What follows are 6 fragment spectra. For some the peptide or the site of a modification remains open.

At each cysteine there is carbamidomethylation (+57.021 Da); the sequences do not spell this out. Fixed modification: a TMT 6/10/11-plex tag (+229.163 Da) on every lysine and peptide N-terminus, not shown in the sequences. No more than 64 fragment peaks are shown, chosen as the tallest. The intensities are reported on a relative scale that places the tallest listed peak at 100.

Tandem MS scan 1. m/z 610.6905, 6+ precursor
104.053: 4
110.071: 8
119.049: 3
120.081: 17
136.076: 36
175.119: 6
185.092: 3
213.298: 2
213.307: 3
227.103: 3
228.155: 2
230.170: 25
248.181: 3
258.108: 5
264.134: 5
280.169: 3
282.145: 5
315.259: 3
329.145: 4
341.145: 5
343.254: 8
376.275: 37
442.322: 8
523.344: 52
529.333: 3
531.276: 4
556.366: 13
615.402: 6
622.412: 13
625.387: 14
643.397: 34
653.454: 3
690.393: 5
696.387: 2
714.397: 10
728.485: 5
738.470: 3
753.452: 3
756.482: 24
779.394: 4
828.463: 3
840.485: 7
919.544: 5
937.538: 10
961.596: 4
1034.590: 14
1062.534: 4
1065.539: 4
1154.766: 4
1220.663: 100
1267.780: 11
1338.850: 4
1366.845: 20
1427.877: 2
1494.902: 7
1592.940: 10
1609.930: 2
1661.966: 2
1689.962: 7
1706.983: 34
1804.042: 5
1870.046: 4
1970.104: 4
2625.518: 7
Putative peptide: LVNSLYPDGSKPVKVPENPPSMVFK (prob. 99%)
Explained intensity: 57%
Taxon: Homo sapiens
Labelled peaks: 376.28 [y1], 523.34 [y2], 622.41 [y3], 753.45 [y4], 840.49 [y5], 937.54 [y6], 1034.59 [y7], 343.25 [b1], 442.32 [b2], 556.37 [b3], 643.40 [b4], 756.48 [b5], 919.54 [b6], 2625.52 [b18], 625.39 [b4-H2O], 738.47 [b5-H2O], 315.26 [a1], 615.40 [a4], 728.49 [a5], 185.09 [internal PS], 227.10 [internal PE], 264.13 [internal PPS-H2O], 282.15 [internal PPS], 341.15 [internal PEN], 653.45 [internal PVKV], 714.40 [internal PDGSK], 104.05 [immonium M], 120.08 [immonium F], 136.08 [immonium Y], 230.17 [intact tag]

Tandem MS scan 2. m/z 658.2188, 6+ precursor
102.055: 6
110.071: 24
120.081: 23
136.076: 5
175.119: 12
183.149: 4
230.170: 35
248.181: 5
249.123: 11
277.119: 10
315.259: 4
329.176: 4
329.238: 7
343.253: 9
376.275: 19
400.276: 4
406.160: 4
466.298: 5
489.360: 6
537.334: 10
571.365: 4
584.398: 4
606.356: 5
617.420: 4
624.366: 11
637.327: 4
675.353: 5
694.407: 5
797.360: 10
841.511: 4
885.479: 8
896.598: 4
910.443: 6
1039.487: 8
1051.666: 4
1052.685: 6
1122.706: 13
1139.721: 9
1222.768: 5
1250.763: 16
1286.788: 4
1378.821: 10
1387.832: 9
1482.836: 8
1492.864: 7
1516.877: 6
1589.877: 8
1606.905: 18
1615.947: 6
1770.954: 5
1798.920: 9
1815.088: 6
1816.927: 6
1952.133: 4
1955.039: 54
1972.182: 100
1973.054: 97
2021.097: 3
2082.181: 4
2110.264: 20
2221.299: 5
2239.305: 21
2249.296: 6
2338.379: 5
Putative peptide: VHLDKAQQNNVEHKVETFSGVYKK (prob. 99%)
Explained intensity: 51%
Taxon: Homo sapiens
Labelled peaks: 376.28 [y1], 896.60 [y3], 1052.69 [y5], 1139.72 [y6], 1286.79 [y7], 1387.83 [y8], 1516.88 [y9], 1615.95 [y10], 2110.26 [y12], 2239.31 [y13], 2338.38 [y14], 329.24 [b1], 466.30 [b2], 694.41 [b4], 1051.67 [b5], 1122.71 [b6], 1250.76 [b7], 1378.82 [b8], 1492.86 [b9], 1606.91 [b10], 2221.30 [y13-H2O], 1589.88 [b10-NH3], 1955.04 [b13-NH3], 1222.77 [a7], 249.12 [internal TF], 606.36 [internal EHK-H2O], 624.37 [internal EHK], 102.06 [immonium E], 110.07 [immonium H], 120.08 [immonium F], 136.08 [immonium Y], 230.17 [intact tag]

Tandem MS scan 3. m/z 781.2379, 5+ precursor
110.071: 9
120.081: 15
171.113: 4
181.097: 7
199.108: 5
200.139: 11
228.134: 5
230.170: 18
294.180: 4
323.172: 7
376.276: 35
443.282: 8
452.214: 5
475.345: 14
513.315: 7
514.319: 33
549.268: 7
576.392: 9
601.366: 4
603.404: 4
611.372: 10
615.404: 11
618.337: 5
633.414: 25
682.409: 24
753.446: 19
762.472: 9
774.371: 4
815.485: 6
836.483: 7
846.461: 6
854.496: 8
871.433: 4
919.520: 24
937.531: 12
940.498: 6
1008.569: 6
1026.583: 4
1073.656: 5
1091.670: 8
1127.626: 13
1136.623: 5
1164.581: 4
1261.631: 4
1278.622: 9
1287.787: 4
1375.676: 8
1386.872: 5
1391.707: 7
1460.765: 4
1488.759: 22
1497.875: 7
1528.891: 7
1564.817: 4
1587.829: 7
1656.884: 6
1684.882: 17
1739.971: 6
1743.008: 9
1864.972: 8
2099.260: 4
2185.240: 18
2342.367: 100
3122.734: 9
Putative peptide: AAAAPAATTATPPPEGAPPQPGVHNLPVPTLFGTVK (prob. 90%)
Explained intensity: 52%
Taxon: Homo sapiens
Labelled peaks: 376.28 [y1], 475.35 [y2], 576.39 [y3], 633.41 [y4], 1091.67 [y8], 1287.79 [y10], 443.28 [b3], 514.32 [b4], 611.37 [b5], 682.41 [b6], 753.45 [b7], 854.50 [b8], 1026.58 [b10], 1127.63 [b11], 615.40 [y4-H2O], 762.47 [y5-H2O], 1073.66 [y8-H2O], 836.48 [b8-H2O], 937.53 [b9-H2O], 1008.57 [b10-H2O], 171.11 [internal TP-CO], 181.10 [internal TP-H2O], 199.11 [internal TP], 200.14 [internal NL-CO], 228.13 [internal NL], 294.18 [internal PVP], 323.17 [internal PPQ], 452.21 [internal PPEGA], 549.27 [internal PPPEGA], 618.34 [internal PGVHNL], 110.07 [immonium H], 120.08 [immonium F], 230.17 [intact tag]

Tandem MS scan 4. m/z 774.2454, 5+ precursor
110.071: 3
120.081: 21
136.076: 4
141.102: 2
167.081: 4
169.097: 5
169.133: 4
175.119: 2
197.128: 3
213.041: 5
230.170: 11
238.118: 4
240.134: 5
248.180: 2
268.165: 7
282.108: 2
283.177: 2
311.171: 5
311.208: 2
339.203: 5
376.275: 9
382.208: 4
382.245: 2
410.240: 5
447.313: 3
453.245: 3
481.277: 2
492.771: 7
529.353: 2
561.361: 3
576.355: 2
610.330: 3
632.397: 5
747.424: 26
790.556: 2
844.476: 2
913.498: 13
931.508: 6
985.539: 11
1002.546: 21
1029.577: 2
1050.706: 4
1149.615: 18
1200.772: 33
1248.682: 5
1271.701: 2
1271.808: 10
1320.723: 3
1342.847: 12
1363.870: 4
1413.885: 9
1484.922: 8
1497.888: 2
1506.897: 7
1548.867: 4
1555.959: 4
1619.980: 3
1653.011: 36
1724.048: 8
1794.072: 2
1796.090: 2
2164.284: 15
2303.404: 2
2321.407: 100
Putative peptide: AFLADPSAFVAAAPVAAATTAAPAAAAAPAKVEAK (prob. 99%)
Explained intensity: 59%
Taxon: Homo sapiens
Labelled peaks: 376.28 [y1], 447.31 [y2], 576.36 [y3], 1200.77 [y7], 1271.81 [y8], 1342.85 [y9], 1413.89 [y10], 1484.92 [y11], 1555.96 [y12], 1653.01 [y13], 1724.05 [y14], 561.36 [b3], 632.40 [b4], 747.42 [b5], 844.48 [b6], 931.51 [b7], 1002.55 [b8], 1149.62 [b9], 1248.68 [b10], 913.50 [b7-H2O], 141.10 [internal AP-CO], 169.10 [internal AP], 169.13 [internal PV-CO], 197.13 [internal PV], 240.13 [internal AAP], 268.17 [internal APV], 311.17 [internal AAAP], 339.20 [internal AAPV], 382.21 [internal PAAAA], 410.24 [internal PVAAA], 453.25 [internal PAAAAA], 120.08 [immonium F], 230.17 [intact tag]

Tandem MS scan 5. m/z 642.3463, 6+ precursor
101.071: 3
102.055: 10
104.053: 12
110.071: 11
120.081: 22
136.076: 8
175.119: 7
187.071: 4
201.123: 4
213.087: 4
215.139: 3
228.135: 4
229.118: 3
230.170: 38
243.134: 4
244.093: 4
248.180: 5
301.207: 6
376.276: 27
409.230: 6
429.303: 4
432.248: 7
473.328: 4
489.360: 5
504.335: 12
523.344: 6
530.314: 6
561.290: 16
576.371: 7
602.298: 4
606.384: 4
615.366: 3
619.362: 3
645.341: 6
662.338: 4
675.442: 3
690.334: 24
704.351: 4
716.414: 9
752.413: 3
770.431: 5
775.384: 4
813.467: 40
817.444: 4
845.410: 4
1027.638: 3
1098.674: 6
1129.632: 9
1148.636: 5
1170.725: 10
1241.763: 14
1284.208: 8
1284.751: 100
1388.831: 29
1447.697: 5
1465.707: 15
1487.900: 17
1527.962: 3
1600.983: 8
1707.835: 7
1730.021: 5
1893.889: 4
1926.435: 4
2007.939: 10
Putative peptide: AMEEMNGKDLEGENIEIVFAKPPDQK (prob. 99%)
Explained intensity: 59%
Taxon: Homo sapiens
Labelled peaks: 376.28 [y1], 504.34 [y2], 619.36 [y3], 716.41 [y4], 813.47 [y5], 1170.73 [y6], 1241.76 [y7], 1388.83 [y8], 1487.90 [y9], 1600.98 [y10], 1730.02 [y11], 301.21 [b1], 432.25 [b2], 561.29 [b3], 690.33 [b4], 1447.70 [b9-NH3], 845.41 [b11-NH3++], 662.34 [a4], 187.07 [internal EG], 201.12 [internal DL-CO], 213.09 [internal PD], 215.14 [internal LE-CO], 228.14 [internal NI], 229.12 [internal DL], 243.13 [internal LE], 244.09 [internal EN], 429.30 [internal AK], 530.31 [internal GKD], 576.37 [internal FAK], 675.44 [internal VFAK], 101.07 [immonium Q], 102.06 [immonium E], 104.05 [immonium M], 120.08 [immonium F], 230.17 [intact tag]

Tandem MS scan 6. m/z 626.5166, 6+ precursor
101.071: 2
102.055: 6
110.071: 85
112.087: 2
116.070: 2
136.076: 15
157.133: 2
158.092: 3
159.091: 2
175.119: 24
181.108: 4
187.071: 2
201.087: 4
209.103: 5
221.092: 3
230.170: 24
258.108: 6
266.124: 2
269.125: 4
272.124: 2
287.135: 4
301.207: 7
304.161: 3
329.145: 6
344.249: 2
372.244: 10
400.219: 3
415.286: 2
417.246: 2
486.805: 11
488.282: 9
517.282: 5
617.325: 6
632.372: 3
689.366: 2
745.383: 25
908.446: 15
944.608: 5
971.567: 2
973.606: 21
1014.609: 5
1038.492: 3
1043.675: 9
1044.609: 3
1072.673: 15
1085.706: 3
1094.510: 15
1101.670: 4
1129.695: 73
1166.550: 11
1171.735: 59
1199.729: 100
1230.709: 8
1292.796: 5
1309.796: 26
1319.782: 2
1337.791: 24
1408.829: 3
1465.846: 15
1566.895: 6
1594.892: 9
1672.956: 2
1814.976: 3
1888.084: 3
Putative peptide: SAELNKEVSTNTAM[Oxidation]IQTSKTEITELRR (prob. 60%)
Labelled peaks: 175.12 [y1], 517.28 [b3], 1101.67 [b6], 1230.71 [b7], 158.09 [y1-NH3], 1672.96 [y12-H2O], 101.07 [immonium Q], 102.06 [immonium E], 112.09 [immonium R-NH3], 230.17 [intact tag]

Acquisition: In terms of species, the sample is from Homo sapiens. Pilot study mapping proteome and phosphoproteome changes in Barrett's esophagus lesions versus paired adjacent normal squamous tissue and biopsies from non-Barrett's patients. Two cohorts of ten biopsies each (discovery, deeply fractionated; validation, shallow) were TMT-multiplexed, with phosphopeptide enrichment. The enzyme used for digestion was trypsin. The spectra were recorded on Q Exactive HF-X. Peaks come from MaxQuant's processed lists, in which most multiply charged fragments are given as 1+.